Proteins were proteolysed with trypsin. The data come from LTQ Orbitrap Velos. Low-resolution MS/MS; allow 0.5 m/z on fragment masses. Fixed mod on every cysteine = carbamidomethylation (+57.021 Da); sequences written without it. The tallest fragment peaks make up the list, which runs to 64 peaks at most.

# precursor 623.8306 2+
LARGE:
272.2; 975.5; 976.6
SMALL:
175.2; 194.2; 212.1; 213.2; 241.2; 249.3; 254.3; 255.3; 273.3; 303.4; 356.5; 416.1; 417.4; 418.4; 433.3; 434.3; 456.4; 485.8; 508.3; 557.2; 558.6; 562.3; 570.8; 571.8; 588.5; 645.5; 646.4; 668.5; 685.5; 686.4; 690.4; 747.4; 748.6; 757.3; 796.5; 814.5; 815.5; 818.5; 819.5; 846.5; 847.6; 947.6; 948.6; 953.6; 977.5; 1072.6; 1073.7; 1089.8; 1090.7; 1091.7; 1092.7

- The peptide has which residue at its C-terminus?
  R (arginine).

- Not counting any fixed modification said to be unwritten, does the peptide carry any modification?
  No, nothing to report.

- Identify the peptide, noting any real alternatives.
  YLREQGVEPR
Estimated confidence: secure

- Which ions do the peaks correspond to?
    175.2 y1+
  249.3 a2+
  254.3 y2-H2O+
  255.3 y2-NH3+
  272.2 y2+
  433.3 b3+
  434.3 b3+ M+1
  485.8 y8++
  557.2 y5+
  562.3 b4+
  668.5 y6-NH3+
  685.5 y6+
  686.4 y6+ M+1
  690.4 b5+
  747.4 b6+
  796.5 y7-H2O+
  814.5 y7+
  815.5 y7+ M+1
  818.5 a7+
  846.5 b7+
  947.6 a8+
  953.6 y8-NH3+
  975.5 b8+
  976.6 b8+ M+1
  1072.6 b9+
  1073.7 b9+ M+1

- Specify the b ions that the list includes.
  b3, b4, b5, b6, b7, b8 and b9.